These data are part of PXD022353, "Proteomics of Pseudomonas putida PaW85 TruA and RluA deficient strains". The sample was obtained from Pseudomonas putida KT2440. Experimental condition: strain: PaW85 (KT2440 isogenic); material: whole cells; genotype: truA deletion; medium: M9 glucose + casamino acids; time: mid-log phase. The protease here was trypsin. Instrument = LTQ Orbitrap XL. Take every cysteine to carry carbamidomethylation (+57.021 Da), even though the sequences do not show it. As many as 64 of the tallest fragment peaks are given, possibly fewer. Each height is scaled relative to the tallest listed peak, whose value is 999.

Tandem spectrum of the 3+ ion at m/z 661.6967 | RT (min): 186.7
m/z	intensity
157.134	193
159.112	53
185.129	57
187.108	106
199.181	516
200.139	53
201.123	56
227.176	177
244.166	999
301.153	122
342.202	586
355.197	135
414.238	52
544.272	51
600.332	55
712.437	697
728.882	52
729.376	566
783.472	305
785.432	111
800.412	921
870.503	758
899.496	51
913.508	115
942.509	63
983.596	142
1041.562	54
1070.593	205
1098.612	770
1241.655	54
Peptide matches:
1) VSNLLSKAEGAIAEQVEPK | 0.99
Mods: none
Calculated mass: 1982.0684 Da
Error: -0.1 ppm
Matched intensity: 58%
Bond coverage: 11 of 18
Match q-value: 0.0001
Source protein: Glycine--tRNA ligase beta subunit (glyS, Q88RR9)
Location: 581-599
Measured neutral mass: 1982.068 Da
Assignments:
244.166,y2
800.412,y7
729.376,y6
199.181,int(LL-CO)
1070.593,b11
157.134,int(AI-CO)
227.176,int(LL)
355.197,y3-H2O
301.153,b3
913.508,y8
785.432,y15++
187.108,b2
942.509,b9
185.129,int(AI)
201.123,int(LS)
600.332,y5
1041.562,y10
1241.655,y12
159.112,a2
200.139,int(KA)
414.238,b4
728.882,y14++